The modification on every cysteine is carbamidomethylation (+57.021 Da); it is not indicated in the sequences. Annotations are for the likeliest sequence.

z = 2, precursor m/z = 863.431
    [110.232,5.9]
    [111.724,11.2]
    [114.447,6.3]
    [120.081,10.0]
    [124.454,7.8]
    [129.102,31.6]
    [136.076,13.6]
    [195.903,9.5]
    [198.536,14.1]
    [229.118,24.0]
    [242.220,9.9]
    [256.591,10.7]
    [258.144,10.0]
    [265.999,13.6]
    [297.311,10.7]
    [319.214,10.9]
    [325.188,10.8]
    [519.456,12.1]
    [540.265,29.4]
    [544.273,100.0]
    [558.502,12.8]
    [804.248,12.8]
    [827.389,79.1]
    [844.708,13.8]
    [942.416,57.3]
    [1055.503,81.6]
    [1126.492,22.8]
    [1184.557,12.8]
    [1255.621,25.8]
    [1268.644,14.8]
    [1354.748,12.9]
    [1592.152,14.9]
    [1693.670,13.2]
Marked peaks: y5 (544.273) | y8 +PGE (827.389) | y9 +S[+27.9949] (942.416) | y10 +L (1055.503) | y12 +SI (1255.621) | b2 +EV (229.118) | y1-H2O (129.102) | y2-NH3 (258.144) | b5-H2O (540.265)
Best match: EVLESILS[+27.9949]PGEPGDQK 40%
Neutral mass: 1724.847 Da

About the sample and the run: Sample organism: Mus musculus. Sample conditions: material: CD4+ effector T cells; extract: Strep-Tactin affinity purification of PD-1 complexes. Enzymatic digestion was performed using trypsin. Acquisition was done on Orbitrap Fusion Lumos. These are deconvoluted peaks, so an ion of higher charge, the precursor included, can appear at its 1+ m/z.